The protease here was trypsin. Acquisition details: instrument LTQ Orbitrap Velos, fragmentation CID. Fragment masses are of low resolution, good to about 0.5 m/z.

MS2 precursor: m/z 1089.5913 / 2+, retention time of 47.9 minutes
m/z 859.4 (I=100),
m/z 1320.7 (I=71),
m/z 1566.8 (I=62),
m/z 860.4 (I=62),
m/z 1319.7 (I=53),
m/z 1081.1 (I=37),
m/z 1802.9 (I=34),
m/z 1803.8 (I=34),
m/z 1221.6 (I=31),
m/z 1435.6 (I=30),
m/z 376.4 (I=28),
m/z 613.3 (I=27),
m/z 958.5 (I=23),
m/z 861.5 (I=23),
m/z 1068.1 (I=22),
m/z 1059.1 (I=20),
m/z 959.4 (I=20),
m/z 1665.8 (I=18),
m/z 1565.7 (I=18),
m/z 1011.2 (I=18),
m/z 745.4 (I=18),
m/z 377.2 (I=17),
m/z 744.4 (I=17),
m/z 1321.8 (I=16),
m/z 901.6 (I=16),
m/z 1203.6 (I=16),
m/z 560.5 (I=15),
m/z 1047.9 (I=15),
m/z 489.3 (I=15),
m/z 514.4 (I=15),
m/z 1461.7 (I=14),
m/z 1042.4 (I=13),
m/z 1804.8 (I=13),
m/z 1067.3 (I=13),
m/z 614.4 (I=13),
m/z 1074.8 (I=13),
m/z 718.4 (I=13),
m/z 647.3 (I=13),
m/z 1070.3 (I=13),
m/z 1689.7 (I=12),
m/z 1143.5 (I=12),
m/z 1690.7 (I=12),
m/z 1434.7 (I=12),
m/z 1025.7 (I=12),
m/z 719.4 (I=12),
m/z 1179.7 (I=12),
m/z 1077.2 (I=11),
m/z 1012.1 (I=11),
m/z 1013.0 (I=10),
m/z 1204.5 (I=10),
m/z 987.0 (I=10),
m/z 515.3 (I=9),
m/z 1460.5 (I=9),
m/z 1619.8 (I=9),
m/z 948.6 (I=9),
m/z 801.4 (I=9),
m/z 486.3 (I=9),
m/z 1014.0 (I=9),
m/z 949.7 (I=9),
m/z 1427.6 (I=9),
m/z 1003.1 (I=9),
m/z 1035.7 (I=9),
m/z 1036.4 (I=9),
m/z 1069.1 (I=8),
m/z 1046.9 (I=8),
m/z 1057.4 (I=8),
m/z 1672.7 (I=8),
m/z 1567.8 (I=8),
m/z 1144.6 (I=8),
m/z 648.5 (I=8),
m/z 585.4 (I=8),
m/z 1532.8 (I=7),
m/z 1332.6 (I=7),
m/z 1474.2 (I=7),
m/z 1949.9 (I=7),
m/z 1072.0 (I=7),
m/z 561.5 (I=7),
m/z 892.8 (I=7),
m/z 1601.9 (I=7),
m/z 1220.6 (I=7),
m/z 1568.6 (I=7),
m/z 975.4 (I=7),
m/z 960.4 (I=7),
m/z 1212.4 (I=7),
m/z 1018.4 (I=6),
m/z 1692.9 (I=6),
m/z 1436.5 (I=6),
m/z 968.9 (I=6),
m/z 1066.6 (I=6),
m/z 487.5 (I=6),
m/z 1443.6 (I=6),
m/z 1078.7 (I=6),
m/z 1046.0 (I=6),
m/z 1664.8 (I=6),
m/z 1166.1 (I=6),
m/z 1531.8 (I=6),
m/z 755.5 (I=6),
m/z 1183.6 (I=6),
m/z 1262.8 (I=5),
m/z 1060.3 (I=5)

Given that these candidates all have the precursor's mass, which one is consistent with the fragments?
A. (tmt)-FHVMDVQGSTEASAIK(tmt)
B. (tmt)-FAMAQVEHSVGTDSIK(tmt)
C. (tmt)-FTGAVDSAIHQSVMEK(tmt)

A fits best. How many b and y ions does each candidate match? 24 for A, 10 for B and 7 for C.

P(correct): 0.99
Peak annotations: 376.4 = y1; 377.2 = b1; 486.3 = a2; 489.3 = y2; 514.4 = b2; 560.5 = y3; 561.5 = y3 isotope; 585.4 = a3; 613.3 = b3; 614.4 = b3 isotope; 647.3 = y4; 718.4 = y5; 744.4 = b4; 859.4 = b5; 860.4 = b5 isotope; 901.6 = y15++; 948.6 = y7; 958.5 = b6; 1018.4 = y8-NH3; 1035.7 = y8; 1143.5 = b8; 1144.6 = b8 isotope; 1203.6 = y10-NH3; 1204.5 = y10-NH3 isotope; 1212.4 = b9-H2O; 1220.6 = y10; 1319.7 = y11; 1434.7 = y12; 1443.6 = b11-NH3; 1531.8 = b12; 1565.7 = y13; 1664.8 = y14; 1672.7 = b14-NH3; 1689.7 = b14; 1690.7 = b14 isotope; 1802.9 = b15; 1803.8 = b15 isotope